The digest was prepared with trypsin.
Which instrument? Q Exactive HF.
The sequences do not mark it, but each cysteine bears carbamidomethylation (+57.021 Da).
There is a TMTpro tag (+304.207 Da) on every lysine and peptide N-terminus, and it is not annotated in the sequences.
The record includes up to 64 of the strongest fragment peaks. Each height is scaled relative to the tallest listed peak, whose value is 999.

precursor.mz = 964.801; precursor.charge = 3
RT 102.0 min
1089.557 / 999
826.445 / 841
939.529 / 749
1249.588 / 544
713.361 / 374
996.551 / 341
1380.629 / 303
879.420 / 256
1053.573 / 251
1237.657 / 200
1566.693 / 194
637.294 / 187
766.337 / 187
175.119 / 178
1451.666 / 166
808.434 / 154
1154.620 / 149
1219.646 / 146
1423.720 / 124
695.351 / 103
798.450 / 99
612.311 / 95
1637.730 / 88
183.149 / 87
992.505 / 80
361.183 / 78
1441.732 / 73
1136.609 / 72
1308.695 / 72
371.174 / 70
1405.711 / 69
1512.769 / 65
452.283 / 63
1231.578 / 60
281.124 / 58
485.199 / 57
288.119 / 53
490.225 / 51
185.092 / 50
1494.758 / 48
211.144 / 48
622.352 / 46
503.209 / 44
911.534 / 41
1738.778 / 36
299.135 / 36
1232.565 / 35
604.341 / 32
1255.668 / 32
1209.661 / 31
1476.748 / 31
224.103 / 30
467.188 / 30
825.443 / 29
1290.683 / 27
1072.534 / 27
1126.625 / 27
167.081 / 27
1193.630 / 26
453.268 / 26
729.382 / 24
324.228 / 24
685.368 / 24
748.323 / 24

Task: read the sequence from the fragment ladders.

Precursor m/z 964.801 at 3+ works out to 2891.381 Da neutral mass.

y fragments, read from the C-terminus, starting with one water and one proton (19.018):
y1 175.119: +156.101 = R
y? 361.183: +186.064 = a gap that could be W, or A + D, or E + G
y? 490.225: +129.042 = E
y? 637.294: +147.069 = F
y? 766.337: +129.043 = E
y? 879.420: +113.083 = L/I
y? 992.505: +113.085 = L/I
y? 1089.557: +97.052 = P
y? 1249.588: +160.031 = C(+57.02)
y? 1380.629: +131.041 = M
y? 1451.666: +71.037 = A
y? 1566.693: +115.027 = D
y? 1637.730: +71.037 = A
y? 1738.778: +101.048 = T
Delta (MH+ - last y): 1153.61 = an unresolved gap

b ions, from the N-terminus, starting at a proton (1.007):
b1 452.283: +451.276 = F with the terminal +304.21
b2 612.311: +160.028 = C(+57.02)
b3 713.361: +101.050 = T
b4 826.445: +113.084 = L/I
b5 939.529: +113.084 = L/I
b6 996.551: +57.022 = G
b7 1053.573: +57.022 = G
b8 1154.620: +101.047 = T
b9 1255.668: +101.048 = T
b? 1441.732: +186.064 = a gap that could be W, or A + D, or E + G
b? 1512.769: +71.037 = A

Reading, N- to C-terminus: FCTLLGGTTADAMCPLLEFE{186.064}R (unresolved stretches are given as masses). I and L are not distinguished.

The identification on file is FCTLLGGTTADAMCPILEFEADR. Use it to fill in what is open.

186.064 Da is AD, whose residues add up to 186.064.
Calculated mass 2891.383 Da; observed 2891.381 Da.

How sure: very strong, 99%
Assigned peaks:
mz,ion
1089.557,y9
826.445,b4
939.529,b5
1249.588,y10
713.361,b3
996.551,b6
1380.629,y11
879.420,y7
1053.573,b7
1237.657,b9-H2O
1566.693,y13
637.294,y5
766.337,y6
175.119,y1
1451.666,y12
808.434,b4-H2O
1154.620,b8
1423.720,b11-H2O
695.351,b3-H2O
798.450,a4
612.311,b2
1637.730,y14
183.149,int(PI-CO)
992.505,y8
361.183,y3
1441.732,b11
1136.609,b8-H2O
1308.695,b10-H2O
371.174,int(CPI)
1512.769,b12
452.283,b1
1231.578,y10-H2O
288.119,int(TAD)
490.225,y4
1494.758,b12-H2O
211.144,int(PI)
911.534,a5
1738.778,y15
1232.565,y10-NH3
1255.668,b9
1072.534,y9-NH3
1126.625,a8
453.268,int(PILE)
729.382,int(PILEFE)
324.228,int(PIL)
685.368,a3
748.323,y6-H2O